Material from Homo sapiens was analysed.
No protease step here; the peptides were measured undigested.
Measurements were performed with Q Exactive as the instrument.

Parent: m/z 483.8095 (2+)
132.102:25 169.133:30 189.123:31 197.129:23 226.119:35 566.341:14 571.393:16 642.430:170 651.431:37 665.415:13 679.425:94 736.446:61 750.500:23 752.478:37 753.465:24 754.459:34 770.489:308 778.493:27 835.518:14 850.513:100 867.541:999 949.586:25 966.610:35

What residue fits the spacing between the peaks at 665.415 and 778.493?
The gap is 113.078, which matches leucine or isoleucine (L/I), residue mass 113.084.

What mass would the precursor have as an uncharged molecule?
Evaluating 2 × (m/z − 1.00728) gives 965.604 Da.

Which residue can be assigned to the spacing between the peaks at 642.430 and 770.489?
A difference of 128.059 is observed; it matches glutamine (Q), residue mass 128.059.

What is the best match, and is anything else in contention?
VPQARLLGL
Reliability: 99%

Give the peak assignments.
132.102 y1; 189.123 y2; 571.393 y5; 642.430 y6; 770.489 y7; 867.541 y8; 197.129 b2; 665.415 b6; 778.493 b7; 835.518 b8; 753.465 y7-NH3; 850.513 y8-NH3; 169.133 a2; 750.500 a7; 966.610 parent; 226.119 PQ internal; 566.341 PQARL internal; 679.425 PQARLL internal

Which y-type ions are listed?
y1, y2, y5, y6, y7 and y8.